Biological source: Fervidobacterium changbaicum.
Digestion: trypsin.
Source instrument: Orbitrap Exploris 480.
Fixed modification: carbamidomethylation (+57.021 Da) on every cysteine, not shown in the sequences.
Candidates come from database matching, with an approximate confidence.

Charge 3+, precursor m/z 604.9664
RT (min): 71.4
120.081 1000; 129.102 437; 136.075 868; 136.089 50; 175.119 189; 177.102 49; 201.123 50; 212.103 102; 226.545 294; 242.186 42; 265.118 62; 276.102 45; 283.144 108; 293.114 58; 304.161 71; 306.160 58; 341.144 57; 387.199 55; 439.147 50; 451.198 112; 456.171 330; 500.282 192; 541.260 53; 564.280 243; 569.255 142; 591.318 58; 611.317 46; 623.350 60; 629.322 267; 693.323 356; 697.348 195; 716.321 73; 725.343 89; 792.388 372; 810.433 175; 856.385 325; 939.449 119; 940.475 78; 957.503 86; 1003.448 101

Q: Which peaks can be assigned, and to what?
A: [(120.08, "immonium F"), (136.08, "immonium Y"), (792.39, "y6-CH4SO"), (693.32, "y5"), (456.17, "int(PNED)"), (856.39, "y6"), (629.32, "y5-CH4SO"), (564.28, "y4"), (697.35, "b6"), (500.28, "y4-CH4SO"), (175.12, "y1"), (810.43, "b7"), (569.26, "int(PNEDI)"), (939.45, "y7-CH4SO"), (451.20, "y3"), (212.10, "int(PN)"), (1003.45, "y7"), (957.50, "b8"), (940.48, "b8-NH3"), (716.32, "int(PNEDIF)"), (304.16, "y2"), (265.12, "int(YE-CO)"), (293.11, "int(YE)"), (341.14, "int(PNE)"), (387.20, "y3-CH4SO"), (242.19, "b2")]

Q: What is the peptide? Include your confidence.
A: IKPNEDIFYELM[+15.9949]ER (high)

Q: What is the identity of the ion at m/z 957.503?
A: m/z 957.503 is b8: the first 8 residues (IKPNEDIF), charge 1+.

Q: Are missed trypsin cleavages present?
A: Count: 0.

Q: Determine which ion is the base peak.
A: The peak at m/z 120.081 is assigned to immonium F, which represents the immonium ion of phenylalanine.